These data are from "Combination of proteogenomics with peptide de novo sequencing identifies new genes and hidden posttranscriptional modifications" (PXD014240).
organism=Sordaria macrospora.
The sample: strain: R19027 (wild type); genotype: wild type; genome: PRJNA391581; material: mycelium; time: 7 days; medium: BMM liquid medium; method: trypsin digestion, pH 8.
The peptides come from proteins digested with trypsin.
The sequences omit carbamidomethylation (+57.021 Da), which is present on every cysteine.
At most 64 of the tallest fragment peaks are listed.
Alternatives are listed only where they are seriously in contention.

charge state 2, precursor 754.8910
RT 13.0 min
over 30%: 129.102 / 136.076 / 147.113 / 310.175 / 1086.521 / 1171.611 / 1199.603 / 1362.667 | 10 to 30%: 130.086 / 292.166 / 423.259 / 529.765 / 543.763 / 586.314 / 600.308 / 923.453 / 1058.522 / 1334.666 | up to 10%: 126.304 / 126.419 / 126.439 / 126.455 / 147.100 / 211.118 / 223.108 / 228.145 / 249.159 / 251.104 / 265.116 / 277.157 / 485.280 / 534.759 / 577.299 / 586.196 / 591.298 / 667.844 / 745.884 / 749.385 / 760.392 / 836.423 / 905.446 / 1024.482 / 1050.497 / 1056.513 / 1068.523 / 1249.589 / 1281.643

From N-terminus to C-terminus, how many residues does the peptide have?
12 residues in total.

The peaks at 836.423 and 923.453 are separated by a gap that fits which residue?
The step is 87.030; serine (S) has residue mass 87.032 and matches it.

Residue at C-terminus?
Lysine (K)

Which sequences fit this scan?
ARKETYSSYIYK (99%)

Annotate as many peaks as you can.
147.113 [y(1)], 310.175 [y(2)], 423.259 [y(3)], 586.314 [y(4)], 760.392 [y(6)], 1281.643 [y(10)], 228.145 [b(2)], 485.280 [b(4)], 749.385 [b(6)], 836.423 [b(7)], 923.453 [b(8)], 1086.521 [b(9)], 543.763 [b(9)++], 1199.603 [b(10)], 600.308 [b(10)++], 1362.667 [b(11)], 129.102 [y(1)-H2O], 130.086 [y(1)-NH3], 292.166 [y(2)-H2O], 211.118 [b(2)-NH3], 905.446 [b(8)-H2O], 1068.523 [b(9)-H2O], 534.759 [b(9)-H2O++], 591.298 [b(10)-H2O++], 1058.522 [a(9)], 1171.611 [a(10)], 1334.666 [a(11)], 745.884 [parent-H2O++], 223.108 [int. YS-CO], 249.159 [int. YI-CO], 251.104 [int. YS], 265.116 [int. TY], 277.157 [int. YI], 136.076 [imm(Y)]

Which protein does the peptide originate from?
Histone H2B (SMACR_08323, A0A8S8ZNY3), residues 43 to 54; it is shared, with other genes numbering 1.